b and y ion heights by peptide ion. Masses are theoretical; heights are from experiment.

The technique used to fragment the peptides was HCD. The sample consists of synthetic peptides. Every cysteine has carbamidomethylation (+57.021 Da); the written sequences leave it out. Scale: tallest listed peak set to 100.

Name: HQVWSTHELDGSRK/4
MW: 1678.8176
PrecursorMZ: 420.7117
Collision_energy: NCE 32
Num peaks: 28
147.11 62 y(1)
195.63 12 y(3)++
224.14 71 y(4)++
266.12 100 b(2)
276.14 11 b(4)++
281.65 11 y(5)++
303.21 9 y(2)
314.50 15 y(8)+++
348.18 20 y(9)+++
365.19 85 b(3)
390.25 17 y(3)
402.71 7 y(7)++
438.71 13 b(7)++
439.22 9 y(11)+++
447.27 84 y(4)
471.24 96 y(8)++
472.24 17 y(12)+++
503.23 23 b(8)++
521.77 27 y(9)++
551.27 14 b(4)
562.29 62 y(5)
565.28 50 y(10)++
617.29 10 b(10)++
658.32 29 y(11)++
675.38 60 y(6)
739.35 11 b(6)
804.42 65 y(7)
941.48 12 y(8)

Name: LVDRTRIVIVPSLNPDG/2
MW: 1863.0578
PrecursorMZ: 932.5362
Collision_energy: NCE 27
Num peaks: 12
288.12 19 y(3)
402.16 6 y(4)
583.37 4 b(10)++
675.42 4 b(12)++
699.33 20 y(7)
731.96 7 b(13)++
768.95 22 y(14)++
788.98 19 b(14)++
798.40 5 y(8)
837.51 4 b(15)++
895.02 100 b(16)++
1165.74 6 b(10)

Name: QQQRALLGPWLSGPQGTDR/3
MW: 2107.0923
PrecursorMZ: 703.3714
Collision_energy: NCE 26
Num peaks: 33
175.12 9 y(1)
257.12 2 b(2)
337.17 14 y(6)++
363.21 4 b(6)++
365.68 9 y(7)++
409.19 13 y(8)++
419.75 2 b(7)++
448.22 10 y(4)
448.26 7 b(8)++
465.74 4 y(9)++
496.79 13 b(9)++
541.28 5 b(4)
589.83 28 b(10)++
607.30 25 y(11)++
635.81 10 y(12)++
646.37 16 b(11)++
673.33 35 y(6)
689.88 7 b(12)++
692.35 6 y(13)++
725.41 10 b(6)
730.35 49 y(7)
817.38 100 y(8)
838.49 26 b(7)
895.51 28 b(8)
926.49 5 y(17)++
930.46 28 y(9)
1116.54 6 y(10)
1178.64 9 b(10)
1213.60 4 y(11)
1270.62 6 y(12)
1291.73 4 b(11)
1378.76 3 b(12)
1435.78 3 b(13)

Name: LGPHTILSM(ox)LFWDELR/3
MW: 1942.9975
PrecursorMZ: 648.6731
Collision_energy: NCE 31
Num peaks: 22
171.11 1 b(2)
175.12 11 y(1)
288.20 11 y(2)
359.68 1 y(5)++
366.72 1 b(7)++
405.22 1 b(4)
410.24 2 b(8)++
417.25 16 y(3)
433.21 5 y(6)++
483.76 19 b(9)++
506.27 4 b(5)
532.27 38 y(4)
540.30 5 b(10)++
619.36 12 b(6)
718.35 100 y(5)
732.44 12 b(7)
819.47 8 b(8)
865.42 52 y(6)
966.51 24 b(9)
978.50 20 y(7)
1079.59 15 b(10)
1226.66 2 b(11)

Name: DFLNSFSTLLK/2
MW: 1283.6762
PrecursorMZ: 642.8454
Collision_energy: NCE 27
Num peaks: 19
147.11 9 y(1)
260.20 7 y(2)
263.10 100 b(2)
373.28 4 y(3)
376.19 17 b(3)
455.26 1 y(8)++
474.33 6 y(4)
490.23 4 b(4)
511.80 6 y(9)++
561.36 17 y(5)
577.26 4 b(5)
585.33 1 y(10)++
708.43 22 y(6)
724.33 1 b(6)
795.46 45 y(7)
811.36 1 b(7)
909.50 96 y(8)
1022.59 47 y(9)
1025.49 1 b(9)

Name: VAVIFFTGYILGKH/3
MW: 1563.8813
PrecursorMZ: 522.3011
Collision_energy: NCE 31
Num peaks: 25
156.08 53 y(1)
171.11 100 b(2)
227.64 2 y(4)++
270.18 36 b(3)
284.17 1 y(2)
341.19 28 y(3)
365.72 2 y(6)++
383.27 5 b(4)
394.23 4 y(7)++
444.75 18 y(8)++
454.28 28 y(4)
518.28 34 y(9)++
530.33 2 b(5)
567.36 17 y(5)
591.82 83 y(10)++
648.36 45 y(11)++
697.90 23 y(12)++
730.42 10 y(6)
733.41 19 y(13)++
787.45 37 y(7)
835.47 1 b(8)
888.49 57 y(8)
1035.56 39 y(9)
1182.63 28 y(10)
1295.71 2 y(11)

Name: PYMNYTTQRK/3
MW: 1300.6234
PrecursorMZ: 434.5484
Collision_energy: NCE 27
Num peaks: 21
147.11 4 y(1)
216.14 1 y(3)++
261.12 20 b(2)
266.66 8 y(4)++
303.21 4 y(2)
317.19 8 y(5)++
392.16 9 b(3)
398.72 7 y(6)++
431.27 19 y(3)
455.74 22 y(7)++
506.21 39 b(4)
521.26 66 y(8)++
532.32 74 y(4)
578.27 2 b(9)++
602.79 100 y(9)++
633.37 40 y(5)
669.27 14 b(5)
770.32 1 b(6)
796.43 14 y(6)
910.47 22 y(7)
1041.51 1 y(8)

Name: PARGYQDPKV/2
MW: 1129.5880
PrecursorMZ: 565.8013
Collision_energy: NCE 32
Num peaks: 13
246.18 7 y(2)
325.20 1 b(3)
337.17 1 b(6)++
343.23 37 y(3)
382.22 1 b(4)
394.69 5 b(7)++
443.21 1 b(8)++
507.26 2 b(9)++
517.27 1 y(9)++
545.28 1 b(5)
673.34 6 b(6)
788.37 100 b(7)
885.42 3 b(8)

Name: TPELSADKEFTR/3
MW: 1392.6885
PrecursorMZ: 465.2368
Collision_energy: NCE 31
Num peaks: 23
175.12 33 y(1)
199.11 50 b(2)
276.17 16 y(2)
328.15 15 b(3)
340.69 22 y(5)++
398.20 16 y(6)++
423.24 67 y(3)
433.72 14 y(7)++
441.23 6 b(4)
477.24 75 y(8)++
528.27 4 b(5)
533.78 83 y(9)++
552.28 76 y(4)
598.30 97 y(10)++
599.30 22 b(6)
646.83 100 y(11)++
680.37 23 y(5)
714.33 8 b(7)
795.40 15 y(6)
866.44 15 y(7)
953.47 26 y(8)
1066.55 10 y(9)
1195.60 4 y(10)

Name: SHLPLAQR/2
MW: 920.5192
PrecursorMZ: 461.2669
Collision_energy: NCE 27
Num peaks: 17
175.12 2 y(1)
225.10 66 b(2)
292.68 1 y(5)++
303.18 1 y(2)
310.18 1 b(6)++
338.18 46 b(3)
349.22 1 y(6)++
374.21 1 b(7)++
374.21 1 y(3)
417.75 5 y(7)++
435.24 1 b(4)
487.30 1 y(4)
548.32 1 b(5)
584.35 100 y(5)
619.36 1 b(6)
697.44 38 y(6)
747.41 1 b(7)

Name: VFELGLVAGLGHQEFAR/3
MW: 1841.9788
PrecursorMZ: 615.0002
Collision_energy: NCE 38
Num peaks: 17
175.12 62 y(1)
247.14 83 b(2)
376.19 25 b(3)
393.22 19 y(3)
394.20 13 y(6)++
422.71 18 y(7)++
479.25 17 y(8)++
507.76 16 y(9)++
543.28 37 y(10)++
592.81 14 y(11)++
650.33 34 y(5)
787.38 41 y(6)
844.41 85 y(7)
957.49 31 y(8)
1014.51 89 y(9)
1085.55 100 y(10)
1184.62 42 y(11)